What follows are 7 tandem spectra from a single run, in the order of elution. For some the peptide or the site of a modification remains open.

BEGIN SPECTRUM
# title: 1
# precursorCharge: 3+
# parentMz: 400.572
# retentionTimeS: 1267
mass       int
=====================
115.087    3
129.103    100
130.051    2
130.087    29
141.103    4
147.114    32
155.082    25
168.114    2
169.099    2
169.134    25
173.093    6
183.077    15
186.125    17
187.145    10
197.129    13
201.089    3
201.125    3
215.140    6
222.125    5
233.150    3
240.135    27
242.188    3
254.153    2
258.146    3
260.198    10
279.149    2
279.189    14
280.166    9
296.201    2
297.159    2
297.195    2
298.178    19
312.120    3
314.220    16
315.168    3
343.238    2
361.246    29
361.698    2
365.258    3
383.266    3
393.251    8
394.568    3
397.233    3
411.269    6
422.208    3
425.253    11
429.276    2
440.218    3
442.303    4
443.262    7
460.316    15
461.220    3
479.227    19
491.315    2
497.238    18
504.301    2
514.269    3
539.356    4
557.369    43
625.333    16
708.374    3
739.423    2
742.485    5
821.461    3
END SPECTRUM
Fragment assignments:
- y1, 147.114
- y2, 260.198
- y3, 361.246
- y4, 460.316
- y5, 557.369
- y5^2, 279.189
- y6^2, 343.238
- y7, 742.485
- b2, 201.089
- y1-H2O, 129.103
- y1-NH3, 130.087
- y2-H2O, 242.188
- y4-H2O, 442.303
- y5-H2O, 539.356
- y9-H2O^2, 491.315
- b2-H2O, 183.077
- b3-H2O, 312.120
- b4-H2O, 440.218
- b5-H2O, 497.238
- b6-H2O, 625.333
- b7-H2O^2, 361.698
- b8-H2O, 821.461
- a2, 173.093
- precursor-H2O^3, 394.568
- internal PV-CO, 169.134
- internal KG, 186.125
- internal TL-CO, 187.145
- internal PV, 197.129
- internal VT, 201.125
- internal TL, 215.140
- internal EK-H2O, 240.135
- internal EK, 258.146
- internal PVT-H2O, 280.166
- internal EKG-H2O, 297.159
- internal PVT, 298.178
- internal KGK, 314.220
- internal EKG, 315.168
- internal EKGK, 443.262
What it could be:
1) EAEKGKPVTLK - high, 99%
Chemical formula: C53H94N14O17 | Explained intensity: 80% | Precursor neutral mass: 1198.694 Da | Order not fixed by the main ion series: E1-A2, E3-K4

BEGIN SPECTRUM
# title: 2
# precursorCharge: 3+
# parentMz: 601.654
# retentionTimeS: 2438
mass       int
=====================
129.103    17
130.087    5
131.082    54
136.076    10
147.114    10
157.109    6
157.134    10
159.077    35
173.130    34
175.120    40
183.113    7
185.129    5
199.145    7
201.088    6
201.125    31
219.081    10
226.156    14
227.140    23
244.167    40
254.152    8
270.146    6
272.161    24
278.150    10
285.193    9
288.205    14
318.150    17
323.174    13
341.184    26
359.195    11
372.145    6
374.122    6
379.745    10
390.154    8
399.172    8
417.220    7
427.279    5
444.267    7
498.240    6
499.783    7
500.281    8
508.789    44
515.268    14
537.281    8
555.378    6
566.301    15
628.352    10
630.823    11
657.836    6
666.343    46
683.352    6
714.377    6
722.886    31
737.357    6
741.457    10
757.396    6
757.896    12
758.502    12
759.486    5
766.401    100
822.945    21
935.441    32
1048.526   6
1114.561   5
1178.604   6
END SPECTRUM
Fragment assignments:
- y1, 175.120
- y2, 288.205
- y5^2, 379.745
- y6^2, 444.267
- y7^2, 508.789
- y8^2, 566.301
- y9^2, 630.823
- y10^2, 666.343
- y11^2, 722.886
- y12^2, 766.401
- y13^2, 822.945
- b2, 159.077
- b3, 272.161
- b4, 359.195
- y1-H2O, 157.109
- y3-NH3, 427.279
- y4-NH3, 555.378
- y5-NH3, 741.457
- y7-H2O^2, 499.783
- y8-NH3, 1114.561
- y10-NH3^2, 657.836
- y11-NH3^2, 714.377
- y12-H2O^2, 757.396
- b3-H2O, 254.152
- b4-H2O, 341.184
- a2, 131.082
- a3, 244.167
- internal AI-CO, 157.134
- internal IS-CO, 173.130
- internal IS-H2O, 183.113
- internal AI, 185.129
- internal AE, 201.088
- internal IS, 201.125
- internal EDE, 374.122
What it could be:
1) SAISLAEDEEWKRIR - low, 50%
2) SAISIAEDEEWKRLR - low, 50%
Leucine and isoleucine cannot be told apart here.
Precursor neutral mass: 1801.940 Da

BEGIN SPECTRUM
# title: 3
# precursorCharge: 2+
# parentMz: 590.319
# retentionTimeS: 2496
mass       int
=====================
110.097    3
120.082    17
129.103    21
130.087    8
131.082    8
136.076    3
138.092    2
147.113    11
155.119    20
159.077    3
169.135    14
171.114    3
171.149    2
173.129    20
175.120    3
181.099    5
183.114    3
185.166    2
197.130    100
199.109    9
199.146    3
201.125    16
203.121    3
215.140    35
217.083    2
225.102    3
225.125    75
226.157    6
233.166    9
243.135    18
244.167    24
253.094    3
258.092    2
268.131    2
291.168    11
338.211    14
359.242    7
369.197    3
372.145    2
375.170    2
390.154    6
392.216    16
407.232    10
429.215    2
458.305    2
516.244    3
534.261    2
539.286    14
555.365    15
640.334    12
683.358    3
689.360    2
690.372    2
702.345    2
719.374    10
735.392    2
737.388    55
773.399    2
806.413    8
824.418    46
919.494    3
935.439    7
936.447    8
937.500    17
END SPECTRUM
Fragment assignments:
- y1, 147.113
- y3, 291.168
- y4, 392.216
- y5, 539.286
- y6, 640.334
- y7, 737.388
- y7^2, 369.197
- y8, 824.418
- y9, 937.500
- b2, 243.135
- y1-H2O, 129.103
- y1-NH3, 130.087
- y7-H2O, 719.374
- y8-H2O, 806.413
- y9-H2O, 919.494
- b2-H2O, 225.125
- b3-H2O, 338.211
- a2, 215.140
- internal PT-CO, 171.114
- internal LS-CO, 173.129
- internal PT-H2O, 181.099
- internal LS-H2O, 183.114
- internal PT, 199.109
- internal LS, 201.125
- internal PTFTS, 534.261
- imm(F), 120.082
What it could be:
1) [Acetyl]-SLLSPTFTSGK - high, 99%
Chemical formula: C53H86N12O18 | Explained intensity: 60% | Precursor neutral mass: 1178.623 Da | Order not fixed by the main ion series: S1-L2, S9-G10

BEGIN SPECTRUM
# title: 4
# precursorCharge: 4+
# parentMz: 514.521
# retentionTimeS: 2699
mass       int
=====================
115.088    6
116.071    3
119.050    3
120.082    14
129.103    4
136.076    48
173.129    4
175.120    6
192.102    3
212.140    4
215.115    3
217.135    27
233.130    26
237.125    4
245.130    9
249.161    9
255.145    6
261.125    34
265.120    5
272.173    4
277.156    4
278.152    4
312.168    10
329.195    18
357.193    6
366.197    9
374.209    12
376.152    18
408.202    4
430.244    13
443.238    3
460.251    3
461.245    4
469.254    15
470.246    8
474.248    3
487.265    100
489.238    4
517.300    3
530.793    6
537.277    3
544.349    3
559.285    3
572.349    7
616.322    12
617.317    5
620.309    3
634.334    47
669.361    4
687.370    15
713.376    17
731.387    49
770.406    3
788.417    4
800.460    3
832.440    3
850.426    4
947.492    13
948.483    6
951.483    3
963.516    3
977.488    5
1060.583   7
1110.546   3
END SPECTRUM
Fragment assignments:
- y1, 175.120
- y2, 272.173
- y3, 329.195
- y4, 430.244
- y5, 487.265
- y6, 634.334
- y7, 731.387
- y7^2, 366.197
- y8, 832.440
- b2^2, 129.103
- b5, 572.349
- b6, 687.370
- b8, 947.492
- b8^2, 474.248
- b9, 1060.583
- b9^2, 530.793
- y2-NH3, 255.145
- y3-NH3, 312.168
- y5-H2O, 469.254
- y6-H2O, 616.322
- y7-H2O, 713.376
- y7-H2O^2, 357.193
- y9-H2O, 977.488
- b6-H2O, 669.361
- a5, 544.349
- internal PF-CO, 217.135
- internal PY-CO, 233.130
- internal YT-CO, 237.125
- internal PF, 245.130
- internal YI-CO, 249.161
- internal PY, 261.125
- internal YT, 265.120
- internal YI, 277.156
- internal PYI, 374.209
- internal DPY, 376.152
- internal IDPY, 489.238
- internal PYIY, 537.277
- imm(F), 120.082
- imm(Y), 136.076
What it could be:
1) KKDSIDPYIYTPFGTGPR - high, 99%
Chemical formula: C95H143N23O28 | Explained intensity: 86% | Precursor neutral mass: 2054.055 Da | Order not fixed by the main ion series: D3-I5, P7-Y8

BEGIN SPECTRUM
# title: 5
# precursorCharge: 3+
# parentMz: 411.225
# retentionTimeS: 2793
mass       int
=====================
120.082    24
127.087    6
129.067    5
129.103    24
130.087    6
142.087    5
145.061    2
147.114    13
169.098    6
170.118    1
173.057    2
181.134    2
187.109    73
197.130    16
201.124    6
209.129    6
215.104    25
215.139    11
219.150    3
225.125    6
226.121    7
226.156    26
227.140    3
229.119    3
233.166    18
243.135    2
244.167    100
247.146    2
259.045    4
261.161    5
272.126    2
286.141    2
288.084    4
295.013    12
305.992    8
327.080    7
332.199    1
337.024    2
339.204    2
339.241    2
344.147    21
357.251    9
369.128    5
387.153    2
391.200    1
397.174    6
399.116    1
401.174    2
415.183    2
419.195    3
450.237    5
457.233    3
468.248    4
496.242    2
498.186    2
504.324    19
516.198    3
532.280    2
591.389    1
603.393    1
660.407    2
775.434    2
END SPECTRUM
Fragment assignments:
- y1, 147.114
- y2, 244.167
- y3, 357.251
- y4, 504.324
- y5, 603.393
- y6, 660.407
- y7, 775.434
- b2, 215.104
- b3, 344.147
- b4, 457.233
- y1-H2O, 129.103
- y1-NH3, 130.087
- y2-H2O, 226.156
- y2-NH3, 227.140
- y3-H2O, 339.241
- a2, 187.109
- internal N[Deamidated]G-CO, 145.061
- internal N[Deamidated]G, 173.057
- internal VE-CO, 201.124
- internal EI-CO, 215.139
- internal VF-CO, 219.150
- internal EI-H2O, 225.125
- internal VE, 229.119
- internal FI-CO, 233.166
- internal EI, 243.135
- internal VF, 247.146
- internal FI, 261.161
- internal N[Deamidated]GV, 272.126
- internal IN[Deamidated]G, 286.141
- internal EIN[Deamidated]G, 415.183
- internal N[Deamidated]GVF, 419.195
- imm(F), 120.082
What it could be:
1) DVEIN[Deamidated]GVFIPK - high, 99%
Chemical formula: C57H90N12O18 | Explained intensity: 77% | Precursor neutral mass: 1230.653 Da | Order not fixed by the main ion series: D1-V2

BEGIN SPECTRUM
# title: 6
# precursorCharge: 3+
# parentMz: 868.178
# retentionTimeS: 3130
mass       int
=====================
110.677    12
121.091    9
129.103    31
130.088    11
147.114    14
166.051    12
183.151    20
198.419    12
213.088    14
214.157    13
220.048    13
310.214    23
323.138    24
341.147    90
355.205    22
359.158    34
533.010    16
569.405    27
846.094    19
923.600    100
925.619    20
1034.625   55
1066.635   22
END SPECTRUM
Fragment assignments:
- y1, 147.114
- y5, 569.405
- y8, 923.600
- b3, 359.158
- y1-H2O, 129.103
- y1-NH3, 130.088
- y9-NH3, 1034.625
- b2-H2O, 213.088
- b3-H2O, 341.147
- internal PIV, 310.214
What it could be:
1) ETQIPLKLDTQ[Deamidated]GLLQPEKPIVLK - low, 45%
2) ETQIPLKLDTQGLLQ[Deamidated]PEKPIVLK - very low, 10%
The fragments leave the site open.
Precursor neutral mass: 2601.512 Da

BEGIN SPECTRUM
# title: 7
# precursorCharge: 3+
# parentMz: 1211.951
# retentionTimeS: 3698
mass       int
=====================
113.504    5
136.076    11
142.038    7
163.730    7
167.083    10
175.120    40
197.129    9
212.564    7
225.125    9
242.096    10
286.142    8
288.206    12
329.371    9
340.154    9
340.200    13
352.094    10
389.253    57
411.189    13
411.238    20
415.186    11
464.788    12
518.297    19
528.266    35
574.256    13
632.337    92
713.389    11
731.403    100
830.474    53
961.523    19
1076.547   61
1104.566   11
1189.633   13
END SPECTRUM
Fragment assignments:
- y1, 175.120
- y2, 288.206
- y3, 389.253
- y4, 518.297
- y5, 632.337
- y6, 731.403
- y7, 830.474
- y8, 961.523
- y9, 1076.547
- y10, 1189.633
- b5, 528.266
- y6-H2O, 713.389
- b2-H2O, 225.125
- b3-H2O, 340.154
- b4-H2O, 411.189
- internal DAV, 286.142
- internal PNK, 340.200
- internal PNKA, 411.238
- internal PPTYD, 574.256
- imm(Y), 136.076
What it could be:
1) EIDAVLPNKAPPTYDAVVQMEYLDMVVNETLR - fairly high, 90%
Chemical formula: C161H257N39O52S2 | Explained intensity: 85% | Precursor neutral mass: 3632.831 Da | Order not fixed by the main ion series: E1-V5, L6-Y22

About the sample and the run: The biological material was derived from Homo sapiens. The sample was digested using trypsin. Fragmentation: HCD.